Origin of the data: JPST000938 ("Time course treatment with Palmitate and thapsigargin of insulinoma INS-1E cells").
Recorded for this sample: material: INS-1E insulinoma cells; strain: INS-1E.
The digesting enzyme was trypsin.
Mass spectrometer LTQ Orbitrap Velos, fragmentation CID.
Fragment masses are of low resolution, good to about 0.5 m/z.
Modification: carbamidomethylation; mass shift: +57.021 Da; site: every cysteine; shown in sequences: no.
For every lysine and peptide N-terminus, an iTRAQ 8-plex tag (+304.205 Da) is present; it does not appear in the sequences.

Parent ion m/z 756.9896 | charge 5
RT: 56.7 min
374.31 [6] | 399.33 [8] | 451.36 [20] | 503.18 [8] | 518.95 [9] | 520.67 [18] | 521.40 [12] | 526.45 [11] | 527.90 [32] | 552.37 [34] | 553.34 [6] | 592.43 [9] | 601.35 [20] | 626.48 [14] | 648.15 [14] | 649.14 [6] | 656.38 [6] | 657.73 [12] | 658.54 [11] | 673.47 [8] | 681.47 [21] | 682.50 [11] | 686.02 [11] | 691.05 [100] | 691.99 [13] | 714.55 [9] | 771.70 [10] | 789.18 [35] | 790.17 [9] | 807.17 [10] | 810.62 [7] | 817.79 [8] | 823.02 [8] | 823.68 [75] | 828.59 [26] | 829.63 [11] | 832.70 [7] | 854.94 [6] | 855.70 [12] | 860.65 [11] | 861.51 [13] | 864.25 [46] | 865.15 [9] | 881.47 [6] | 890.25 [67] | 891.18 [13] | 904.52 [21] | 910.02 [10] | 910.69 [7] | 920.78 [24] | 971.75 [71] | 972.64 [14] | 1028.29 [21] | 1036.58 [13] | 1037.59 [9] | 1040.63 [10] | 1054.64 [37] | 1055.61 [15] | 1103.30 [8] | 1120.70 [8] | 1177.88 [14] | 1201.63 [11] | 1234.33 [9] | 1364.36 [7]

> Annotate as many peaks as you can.
451.36 y1; 552.37 y2; 681.47 y3; 828.59 y4; 1054.64 y6; 527.90 y6^2+; 1201.63 y7; 601.35 y7^2+; 714.55 y9^2+; 771.70 y10^2+; 807.17 y11^2+; 864.25 y12^2+; 920.78 y13^2+; 1103.30 y16^2+; 1040.63 b7; 626.48 b9^2+; 691.05 b10^2+; 789.18 b12^2+; 832.70 b13^2+; 890.25 b14^2+; 971.75 b15^2+; 1028.29 b16^2+; 1177.88 b19^2+; 1234.33 b20^2+; 1364.36 b22^2+; 810.62 y4-H2O; 1036.58 y6-H2O; 553.34 y2 isotope; 682.50 y3 isotope; 829.63 y4 isotope; 1055.61 y6 isotope

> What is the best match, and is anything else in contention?
VVLHDGDPNEPVSDYINANIIM[Oxidation]PEFETK, probability 99%

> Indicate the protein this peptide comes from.
Tyrosine-protein phosphatase non-receptor type 11 (Ptpn11, P41499, Rattus norvegicus), residues 290 to 317 (other genes whose proteins hold it: 1).

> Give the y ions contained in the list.
y1, y2, y3, y4, y6, y7, y9, y10, y11, y12, y13 and y16.

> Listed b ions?
b7, b9, b10, b12, b13, b14, b15, b16, b19, b20 and b22.